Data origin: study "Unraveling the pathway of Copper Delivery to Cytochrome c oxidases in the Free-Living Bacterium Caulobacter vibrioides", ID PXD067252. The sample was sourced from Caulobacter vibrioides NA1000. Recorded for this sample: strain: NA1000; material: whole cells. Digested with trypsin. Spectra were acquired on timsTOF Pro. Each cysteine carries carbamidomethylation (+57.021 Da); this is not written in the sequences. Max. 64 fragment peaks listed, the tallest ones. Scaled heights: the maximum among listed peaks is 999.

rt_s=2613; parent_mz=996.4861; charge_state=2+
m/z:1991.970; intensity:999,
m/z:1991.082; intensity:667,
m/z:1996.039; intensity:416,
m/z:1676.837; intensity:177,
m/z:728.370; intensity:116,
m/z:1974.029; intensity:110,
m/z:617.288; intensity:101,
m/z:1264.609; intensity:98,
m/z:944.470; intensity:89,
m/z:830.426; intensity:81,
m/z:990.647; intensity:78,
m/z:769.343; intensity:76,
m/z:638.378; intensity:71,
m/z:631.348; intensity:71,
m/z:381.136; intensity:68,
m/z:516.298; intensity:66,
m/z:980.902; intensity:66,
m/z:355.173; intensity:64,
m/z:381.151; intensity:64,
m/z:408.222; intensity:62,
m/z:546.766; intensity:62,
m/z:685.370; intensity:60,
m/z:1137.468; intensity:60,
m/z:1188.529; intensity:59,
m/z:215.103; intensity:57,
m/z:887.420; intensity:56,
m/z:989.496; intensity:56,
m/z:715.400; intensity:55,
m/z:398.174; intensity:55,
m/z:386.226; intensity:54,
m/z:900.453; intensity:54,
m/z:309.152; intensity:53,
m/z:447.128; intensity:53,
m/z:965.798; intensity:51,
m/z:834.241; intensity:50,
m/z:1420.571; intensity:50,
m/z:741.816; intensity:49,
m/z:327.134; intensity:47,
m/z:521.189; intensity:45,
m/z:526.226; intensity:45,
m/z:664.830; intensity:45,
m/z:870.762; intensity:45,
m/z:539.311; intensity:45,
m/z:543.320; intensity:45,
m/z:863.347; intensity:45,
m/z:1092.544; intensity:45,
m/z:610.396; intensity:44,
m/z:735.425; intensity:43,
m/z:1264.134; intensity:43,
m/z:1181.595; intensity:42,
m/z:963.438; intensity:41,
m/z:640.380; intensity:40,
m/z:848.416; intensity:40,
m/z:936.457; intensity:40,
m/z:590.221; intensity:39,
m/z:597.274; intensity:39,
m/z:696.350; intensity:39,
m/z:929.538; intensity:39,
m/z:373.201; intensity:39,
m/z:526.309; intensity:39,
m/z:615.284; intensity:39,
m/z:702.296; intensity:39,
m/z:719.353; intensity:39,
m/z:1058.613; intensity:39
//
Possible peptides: {"LSDPAMLTAPFCYLAGHK": "strong, 90%"}
Mods: only the fixed ones | Chemical formula: C90H138N22O25S2 | Theoretical neutral mass: 1990.9645 Da | Matched intensity: 31% | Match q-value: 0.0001 | Source protein: DUF4159 domain-containing protein (CCNA_02916, A0A0H3CBS4) | Position in protein: 82-99 | Species: Caulobacter vibrioides | Neutral mass: 1990.958 Da | Stretches of unproven order: L1-D3, P4-M6, T8-A9, P10-F11, C12-K18
Ion assignments:
- 848.416: y7
- 1092.544: y9
- 546.766: y9^2
- 1264.609: y11
- 1676.837: y15
- 615.284: b6
- 728.370: b7
- 900.453: b9
- 887.420: y16-H2O^2
- 597.274: b6-H2O
- 1991.970: precursor